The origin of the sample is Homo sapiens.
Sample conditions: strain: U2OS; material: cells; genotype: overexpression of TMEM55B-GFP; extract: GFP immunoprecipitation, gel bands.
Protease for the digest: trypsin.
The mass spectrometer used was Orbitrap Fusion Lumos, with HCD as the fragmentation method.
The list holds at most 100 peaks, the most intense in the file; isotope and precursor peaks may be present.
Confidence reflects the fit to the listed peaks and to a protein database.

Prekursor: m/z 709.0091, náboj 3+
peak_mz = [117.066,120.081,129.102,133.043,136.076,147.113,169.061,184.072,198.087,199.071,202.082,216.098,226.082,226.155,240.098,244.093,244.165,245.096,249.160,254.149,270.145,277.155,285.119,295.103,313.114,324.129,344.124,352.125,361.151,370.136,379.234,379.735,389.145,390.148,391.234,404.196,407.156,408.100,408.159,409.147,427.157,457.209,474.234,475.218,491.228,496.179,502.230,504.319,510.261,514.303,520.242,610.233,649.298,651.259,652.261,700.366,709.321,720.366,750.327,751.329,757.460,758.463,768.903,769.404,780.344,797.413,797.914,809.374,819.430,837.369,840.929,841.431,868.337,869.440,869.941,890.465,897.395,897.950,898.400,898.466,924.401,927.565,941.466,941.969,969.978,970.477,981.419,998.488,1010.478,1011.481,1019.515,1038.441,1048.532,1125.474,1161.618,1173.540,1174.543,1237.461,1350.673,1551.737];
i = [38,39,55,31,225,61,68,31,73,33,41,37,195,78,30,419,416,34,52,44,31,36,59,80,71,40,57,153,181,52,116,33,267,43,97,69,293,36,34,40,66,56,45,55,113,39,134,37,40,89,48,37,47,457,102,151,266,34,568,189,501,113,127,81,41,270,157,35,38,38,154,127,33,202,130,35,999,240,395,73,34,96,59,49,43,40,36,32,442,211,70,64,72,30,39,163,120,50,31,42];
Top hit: EGGSGGSGPSC[+57.0215]HQGIPGVLFPK (confident)
Mods: carbamidomethylation on C11
Molecular formula: C91H141N27O30S
Error: -0.2 ppm
Matched intensity: 39%
Organism: Homo sapiens
Neutral mass: 2124.005 Da
Order taken from the database: P9-Q13, G14-I15, P16-V18
Fragment annotation: 757.46 y7+; 244.09 b3+; 244.17 y2+; 797.41 y15++; 897.95 y18++; 869.44 y17++; 226.08 b3-H2O+; 797.91 y15++ iso1; 840.93 y16++; 869.94 y17++ iso1; 841.43 y16++ iso1; 768.90 y14++; 379.23 y7++; 758.46 y7+ iso1; 391.23 y3+; 927.57 y9+; 514.30 int PGVLF; 769.40 y14++ iso1; 226.16 y2-H2O+; 313.11 b4-H2O+; 169.06 b2-H2O+; 427.16 b6-H2O+; 147.11 y1+; 941.47 y19++; 129.10 y1-H2O+; 370.14 b5-H2O+; 1237.46 b14-H2O+; 941.97 y19++ iso1; 254.15 int PGV; 969.98 y20++; 202.08 int GGS; 970.48 y20++ iso1; 120.08 imm(F); 216.10 a3+; 504.32 y4+; 245.10 b3+ iso1; 379.74 y7++ iso1; 998.49 y21++; 133.04 imm(C(cam)); 184.07 int GGS-H2O